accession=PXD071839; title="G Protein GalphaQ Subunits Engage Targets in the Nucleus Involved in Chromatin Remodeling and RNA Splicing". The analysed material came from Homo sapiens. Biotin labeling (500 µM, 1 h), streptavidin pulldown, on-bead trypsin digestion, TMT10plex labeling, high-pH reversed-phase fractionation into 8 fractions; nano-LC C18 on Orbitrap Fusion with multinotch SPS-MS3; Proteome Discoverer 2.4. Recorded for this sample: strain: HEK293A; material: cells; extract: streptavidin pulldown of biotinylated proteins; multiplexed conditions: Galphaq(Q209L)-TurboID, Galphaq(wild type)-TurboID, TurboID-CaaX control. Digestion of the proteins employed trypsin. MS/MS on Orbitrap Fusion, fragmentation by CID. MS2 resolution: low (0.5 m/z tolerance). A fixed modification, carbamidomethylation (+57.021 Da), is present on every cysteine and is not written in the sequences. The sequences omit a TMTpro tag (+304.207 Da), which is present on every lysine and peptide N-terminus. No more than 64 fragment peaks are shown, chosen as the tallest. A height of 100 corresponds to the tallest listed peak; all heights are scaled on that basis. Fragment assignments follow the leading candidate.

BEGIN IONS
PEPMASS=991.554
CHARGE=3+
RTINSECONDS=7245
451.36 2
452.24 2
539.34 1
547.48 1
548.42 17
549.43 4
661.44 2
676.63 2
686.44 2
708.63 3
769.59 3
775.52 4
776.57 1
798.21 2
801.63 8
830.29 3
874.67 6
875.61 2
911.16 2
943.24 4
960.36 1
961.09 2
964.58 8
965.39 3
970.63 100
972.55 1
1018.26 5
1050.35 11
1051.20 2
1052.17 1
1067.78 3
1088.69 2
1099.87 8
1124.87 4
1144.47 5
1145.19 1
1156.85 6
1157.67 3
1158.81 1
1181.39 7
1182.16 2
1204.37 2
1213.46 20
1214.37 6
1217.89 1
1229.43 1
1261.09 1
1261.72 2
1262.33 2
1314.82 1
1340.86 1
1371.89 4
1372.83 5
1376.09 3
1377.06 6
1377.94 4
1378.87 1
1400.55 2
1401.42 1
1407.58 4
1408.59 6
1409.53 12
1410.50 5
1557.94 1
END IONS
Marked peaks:
y2	548.42
y3	661.44
y4	775.52
y5	874.67
y10	1371.89
y12	1557.94
y16(2+)	1144.47
b7(2+)	708.63
b9(2+)	801.63
b10(2+)	830.29
b12(2+)	943.24
b14(2+)	1050.35
b15(2+)	1099.87
b16(2+)	1156.85
b17(2+)	1213.46
y2+i	549.43
y4+i	776.57
y5+i	875.61
Candidate: FSM[+15.9949]PSLKGEGPEVDVNLPK
Certainty: almost certain, 99%
Chemical formula: C115[13C]21H221N25[15N]6O39S | Share of listed intensity explained: 32% | Cleavages seen: 9 of 18 | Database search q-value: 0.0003 | From protein: Neuroblast differentiation-associated protein AHNAK (AHNAK, Q09666) | Location: 1134-1152 | Species: Homo sapiens | Residues the ladder does not order: F1-M3, P4-K7, G8-E9, P11-E12, V13-D14, P18-K19